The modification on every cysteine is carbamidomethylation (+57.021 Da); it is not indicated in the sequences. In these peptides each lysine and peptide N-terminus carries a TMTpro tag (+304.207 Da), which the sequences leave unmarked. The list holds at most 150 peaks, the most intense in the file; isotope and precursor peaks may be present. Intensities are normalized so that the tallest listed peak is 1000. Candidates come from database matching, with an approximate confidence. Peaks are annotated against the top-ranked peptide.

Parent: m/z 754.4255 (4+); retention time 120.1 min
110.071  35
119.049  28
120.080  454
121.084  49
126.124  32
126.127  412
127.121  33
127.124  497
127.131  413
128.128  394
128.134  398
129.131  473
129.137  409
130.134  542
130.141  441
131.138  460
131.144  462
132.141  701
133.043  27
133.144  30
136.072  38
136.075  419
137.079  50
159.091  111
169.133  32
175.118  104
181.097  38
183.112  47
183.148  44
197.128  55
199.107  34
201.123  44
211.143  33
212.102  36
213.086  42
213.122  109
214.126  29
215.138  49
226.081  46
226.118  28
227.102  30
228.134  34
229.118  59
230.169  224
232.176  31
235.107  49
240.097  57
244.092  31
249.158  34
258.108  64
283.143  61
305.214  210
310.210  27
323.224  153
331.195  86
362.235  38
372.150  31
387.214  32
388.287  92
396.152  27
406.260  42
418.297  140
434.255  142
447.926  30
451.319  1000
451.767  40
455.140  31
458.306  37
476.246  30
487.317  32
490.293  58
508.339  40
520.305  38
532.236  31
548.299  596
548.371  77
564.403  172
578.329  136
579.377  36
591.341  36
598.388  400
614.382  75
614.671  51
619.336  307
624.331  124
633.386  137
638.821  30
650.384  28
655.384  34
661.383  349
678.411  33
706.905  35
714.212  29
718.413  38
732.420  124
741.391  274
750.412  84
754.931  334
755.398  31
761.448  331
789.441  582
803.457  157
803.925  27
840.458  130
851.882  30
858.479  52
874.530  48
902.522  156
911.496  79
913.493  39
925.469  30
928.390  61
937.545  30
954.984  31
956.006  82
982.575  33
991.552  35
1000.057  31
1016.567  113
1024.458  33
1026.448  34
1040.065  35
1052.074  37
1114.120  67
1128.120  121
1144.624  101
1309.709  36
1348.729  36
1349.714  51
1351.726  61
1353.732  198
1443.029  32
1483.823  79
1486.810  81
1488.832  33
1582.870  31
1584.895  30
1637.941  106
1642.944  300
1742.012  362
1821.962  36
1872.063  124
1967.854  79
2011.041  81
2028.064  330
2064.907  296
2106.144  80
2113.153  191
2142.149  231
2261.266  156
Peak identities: 451.319 = y(1); 598.388 = y(2); 761.448 = y(3); 874.530 = y(4); 1642.944 = y(11); 1742.012 = y(12); 1000.057 = y(14) 2+; 2113.153 = y(15); 434.255 = b(1); 548.299 = b(2); 661.383 = b(3); 789.441 = b(4); 902.522 = b(5); 1016.567 = b(6); 1144.624 = b(7); 2028.064 = b(15); 991.552 = y(14)-NH3 2+; 2011.041 = b(15)-NH3; 406.260 = a(1); 520.305 = a(2); 633.386 = a(3); 201.123 = int(EV-CO); 228.134 = int(NL); 229.118 = int(EV); 240.097 = int(QE-H2O); 258.108 = int(QE); 372.150 = int(NQE); 120.080 = imm F; 136.075 = imm Y; 305.214 = tag ion; 126.124 = reporter ion; 126.127 = reporter ion; 127.121 = reporter ion; 127.124 = reporter ion; 127.131 = reporter ion; 128.128 = reporter ion; 128.134 = reporter ion; 129.131 = reporter ion; 129.137 = reporter ion; 130.134 = reporter ion; 130.141 = reporter ion; 131.138 = reporter ion; 131.144 = reporter ion; 132.141 = reporter ion; 133.144 = reporter ion; 121.084 = imm F iso1; 137.079 = imm Y iso1
Ranked matches:
* ENLQLNQEVGAIREELLYFK (confident, 99%)
Mods: only the fixed ones
Precursor error: -0.2 ppm
Explained intensity: 63%
Backbone bonds with an ion: 14 of 19
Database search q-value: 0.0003
From protein: N-acetyltaurine hydrolase (Pter, Q60866)
Residues: 69-88
Species: Mus musculus
Stretches of unproven order: G10-E15

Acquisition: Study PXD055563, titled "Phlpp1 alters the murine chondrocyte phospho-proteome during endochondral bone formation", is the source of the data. Sampled organism(s): Mus musculus. Sample conditions: material: chondrocytes; extract: total protein (unenriched); fraction: 03. Peptides were generated by digestion with trypsin. Instrument for these spectra: Orbitrap Fusion Lumos.